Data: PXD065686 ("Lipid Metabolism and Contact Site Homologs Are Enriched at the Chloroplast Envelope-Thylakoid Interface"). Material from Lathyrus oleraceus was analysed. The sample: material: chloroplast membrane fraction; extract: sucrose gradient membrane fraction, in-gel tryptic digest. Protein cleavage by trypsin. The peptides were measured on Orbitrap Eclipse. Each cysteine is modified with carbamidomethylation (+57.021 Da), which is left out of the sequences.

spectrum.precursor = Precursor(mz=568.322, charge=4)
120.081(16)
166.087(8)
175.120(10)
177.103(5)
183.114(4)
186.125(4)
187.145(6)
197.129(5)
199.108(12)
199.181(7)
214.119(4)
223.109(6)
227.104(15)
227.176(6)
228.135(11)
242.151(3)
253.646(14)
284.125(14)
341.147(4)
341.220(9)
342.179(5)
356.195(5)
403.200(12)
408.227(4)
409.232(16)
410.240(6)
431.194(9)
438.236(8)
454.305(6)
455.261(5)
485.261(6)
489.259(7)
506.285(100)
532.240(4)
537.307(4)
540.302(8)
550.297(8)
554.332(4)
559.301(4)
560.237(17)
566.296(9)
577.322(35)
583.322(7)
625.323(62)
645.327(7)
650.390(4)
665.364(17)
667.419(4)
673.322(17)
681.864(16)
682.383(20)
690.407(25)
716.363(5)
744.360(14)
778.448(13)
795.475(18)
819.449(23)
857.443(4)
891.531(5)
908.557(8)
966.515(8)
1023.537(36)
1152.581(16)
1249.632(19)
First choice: GALNVGAVLILPEGFELAPPHR
Confidence: confident
Calculated mass: 2269.2583 Da; Bond coverage: 17 of 21; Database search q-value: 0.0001; Protein: Cytochrome f (petA, P00155); Position in protein: 102-123; Precursor neutral mass: 2269.259 Da; Residues whose order the peaks leave open: G1-L3, G6-A7, P20-H21
Annotation: 120.081 = immonium F, 175.120 = y1, 186.125 = NV-CO internal, 199.108 = PE-CO internal, 199.181 = LI-CO internal, 214.119 = NV internal, 227.104 = PE internal, 227.176 = LI internal, 228.135 = LN internal, 242.151 = b3, 253.646 = y4++, 284.125 = PEG internal, 341.220 = GAVL internal, 342.179 = NVGA internal, 356.195 = b4, 409.232 = y3, 431.194 = PEGF internal, 438.236 = b5-NH3, 455.261 = b5, 489.259 = y4-NH3, 506.285 = y4, 560.237 = PEGFE internal, 566.296 = b7-NH3, 577.322 = y5, 583.322 = b7, 625.323 = y11++, 665.364 = b8-NH3, 673.322 = PEGFEL internal, 681.864 = y12++, 682.383 = b8, 690.407 = y6, 778.448 = b9-NH3, 795.475 = b9, 819.449 = y7, 891.531 = b10-NH3, 908.557 = b10, 966.515 = y8, 1023.537 = y9, 1152.581 = y10, 1249.632 = y11